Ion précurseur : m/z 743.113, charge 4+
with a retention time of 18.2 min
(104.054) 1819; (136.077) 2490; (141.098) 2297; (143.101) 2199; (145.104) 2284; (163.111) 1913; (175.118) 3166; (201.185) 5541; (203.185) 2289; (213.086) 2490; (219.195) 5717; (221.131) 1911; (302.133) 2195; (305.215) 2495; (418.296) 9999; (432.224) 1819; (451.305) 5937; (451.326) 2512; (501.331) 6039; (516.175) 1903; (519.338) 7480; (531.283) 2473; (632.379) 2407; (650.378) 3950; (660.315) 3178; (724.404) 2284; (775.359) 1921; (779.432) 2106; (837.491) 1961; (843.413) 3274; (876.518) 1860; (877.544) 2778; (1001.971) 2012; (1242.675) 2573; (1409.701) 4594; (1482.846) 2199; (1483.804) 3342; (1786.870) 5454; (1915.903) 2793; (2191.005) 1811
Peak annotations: 175.118: y1 +R | 432.224: y3 +QE | 531.283: y4 +V | 660.315: y5 +E | 775.359: y6 +D | 1409.701: y9 +SK[iTRAQ8plex]D | 843.413: y11++ +FE | 1786.870: y12 +T | 1915.903: y13 +E | 1001.971: y14++ +S | 2191.005: y16 +TS | 418.296: b1 +[iTRAQ8plex]-I | 519.338: b2 +T | 650.378: b3 +M | 779.432: b4 +E | 501.331: b2-H2O | 632.379: b3-H2O | 104.054: imm. M
Call: [iTRAQ8plex]-ITMETSSETFESK[iTRAQ8plex]DDEVQER
How sure: confident, 99%
Mods: an iTRAQ 8-plex tag on the N-terminus and an iTRAQ 8-plex tag on K13; Molecular formula: C110[13C]14H201N31[15N]2O48S; Monoisotopic mass: 2968.4433 Da; Bonds covered: 14 of 19; Species: Arachis hypogaea; Neutral mass: 2968.423 Da; Order taken from the database: T5-S6, F10-E11, S12-D14, Q18-E19

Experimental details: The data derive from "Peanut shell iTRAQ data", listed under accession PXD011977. Sample species: Arachis hypogaea. Conditions of this sample: run type: fraction series; material: shell; extract: high-pH reversed-phase peptide fraction; itraq channels: mixed treatment conditions. Enzymatic digestion was performed using trypsin. Instrument for these spectra: TripleTOF 5600.